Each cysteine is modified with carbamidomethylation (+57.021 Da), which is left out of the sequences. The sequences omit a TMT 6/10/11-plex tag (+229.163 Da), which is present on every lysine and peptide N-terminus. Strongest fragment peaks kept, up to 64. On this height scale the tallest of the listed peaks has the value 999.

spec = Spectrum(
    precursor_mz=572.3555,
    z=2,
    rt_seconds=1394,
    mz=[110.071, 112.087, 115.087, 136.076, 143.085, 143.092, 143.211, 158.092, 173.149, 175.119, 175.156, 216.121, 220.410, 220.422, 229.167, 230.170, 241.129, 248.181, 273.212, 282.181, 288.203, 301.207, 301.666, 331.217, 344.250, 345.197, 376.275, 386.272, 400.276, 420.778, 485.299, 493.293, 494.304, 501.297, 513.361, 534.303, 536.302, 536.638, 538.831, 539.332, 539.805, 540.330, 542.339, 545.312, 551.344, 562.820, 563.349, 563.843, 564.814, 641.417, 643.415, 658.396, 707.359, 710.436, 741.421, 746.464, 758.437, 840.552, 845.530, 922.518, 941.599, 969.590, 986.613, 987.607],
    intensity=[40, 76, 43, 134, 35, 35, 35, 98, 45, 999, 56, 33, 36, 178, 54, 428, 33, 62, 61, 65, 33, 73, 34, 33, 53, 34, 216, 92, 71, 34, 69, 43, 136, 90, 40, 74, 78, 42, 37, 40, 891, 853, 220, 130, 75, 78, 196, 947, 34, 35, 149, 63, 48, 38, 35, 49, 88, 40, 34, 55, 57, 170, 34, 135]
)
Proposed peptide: RDLLLER
P(correct): 80%
Measured neutral mass: 1142.696 Da
Peak assignments:
112.087: R-NH3 immonium
158.092: y(1)-NH3
175.119: y(1)
230.170: intact tag
386.272: b(1)
420.778: b(5) 2+
485.299: b(6) 2+
501.297: b(2)
563.349: precursor-H2O 2+
563.843: precursor-NH3 2+
643.415: y(5)
710.436: b(4)-NH3
758.437: y(6)
840.552: b(5)
941.599: a(6)
969.590: b(6)

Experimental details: The sample was taken from Oceanidesulfovibrio marinus. Sample details: run type: fraction series; strain: CS1; material: cells. The enzyme used for digestion was trypsin. Run on Q Exactive Plus, fragmented with HCD.